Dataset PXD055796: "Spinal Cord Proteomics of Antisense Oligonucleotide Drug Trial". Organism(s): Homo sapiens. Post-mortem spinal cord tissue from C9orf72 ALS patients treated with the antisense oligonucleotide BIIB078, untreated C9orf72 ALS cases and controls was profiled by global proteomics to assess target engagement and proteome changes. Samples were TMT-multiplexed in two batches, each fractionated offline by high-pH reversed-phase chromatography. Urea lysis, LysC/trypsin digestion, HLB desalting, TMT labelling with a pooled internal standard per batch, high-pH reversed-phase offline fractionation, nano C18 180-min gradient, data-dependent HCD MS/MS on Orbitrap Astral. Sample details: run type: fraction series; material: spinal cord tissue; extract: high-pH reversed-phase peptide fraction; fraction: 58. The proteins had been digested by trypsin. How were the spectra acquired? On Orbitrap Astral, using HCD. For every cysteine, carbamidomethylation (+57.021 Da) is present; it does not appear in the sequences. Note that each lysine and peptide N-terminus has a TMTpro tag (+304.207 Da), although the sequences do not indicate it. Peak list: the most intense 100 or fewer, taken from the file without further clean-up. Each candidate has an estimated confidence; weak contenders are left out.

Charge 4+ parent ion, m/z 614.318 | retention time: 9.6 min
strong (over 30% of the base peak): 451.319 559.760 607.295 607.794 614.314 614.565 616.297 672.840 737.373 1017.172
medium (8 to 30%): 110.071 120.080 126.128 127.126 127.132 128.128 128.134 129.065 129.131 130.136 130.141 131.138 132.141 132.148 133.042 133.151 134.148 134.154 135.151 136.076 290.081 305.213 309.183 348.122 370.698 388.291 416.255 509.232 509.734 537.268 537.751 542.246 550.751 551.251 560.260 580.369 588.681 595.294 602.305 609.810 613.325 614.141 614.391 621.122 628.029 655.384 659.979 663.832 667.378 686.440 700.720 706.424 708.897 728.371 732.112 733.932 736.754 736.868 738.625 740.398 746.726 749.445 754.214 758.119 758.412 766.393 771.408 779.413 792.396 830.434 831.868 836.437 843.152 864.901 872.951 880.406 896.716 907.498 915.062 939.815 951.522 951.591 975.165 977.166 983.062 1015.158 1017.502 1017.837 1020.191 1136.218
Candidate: EADEMHTLLQLECEK - very high
PTMs: only the fixed ones; Chemical formula: C92[13C]14H174N22[15N]4O35S2; From protein: Kinectin (KTN1, Q86UP2); Residues: 1124-1138; Observed mass: 2453.243 Da; Order not fixed by the main ion series: E1-M5, L11-E12
Peak annotations:
ion	m/z
y1	451.319
y2	580.369
y3	740.398
y3(2+)	370.698
b5	880.406
b6(2+)	509.232
b7(2+)	559.760
b8(2+)	616.297
b9(2+)	672.840
b10(2+)	736.868
y10-NH3(2+)	779.413
b3-H2O	602.305
b7-H2O(2+)	550.751
b8-H2O(2+)	607.295
b9-H2O(2+)	663.832
b10-NH3(2+)	728.371
precursor-H2O(4+)	609.810
precursor(4+)	614.314
immonium H	110.071
immonium C(cam)	133.042
tag ion	305.213
reporter ion	126.128
reporter ion	127.126
reporter ion	127.132
reporter ion	128.128
reporter ion	128.134
reporter ion	129.131
reporter ion	130.136
reporter ion	130.141
reporter ion	131.138
reporter ion	132.141
reporter ion	132.148
reporter ion	133.151
reporter ion	134.148
reporter ion	134.154
reporter ion	135.151
b6(2+) 13C	509.734
b7-H2O(2+) 13C	551.251
b7(2+) 13C	560.260
b8-H2O(2+) 13C	607.794
precursor(4+) 13C	614.565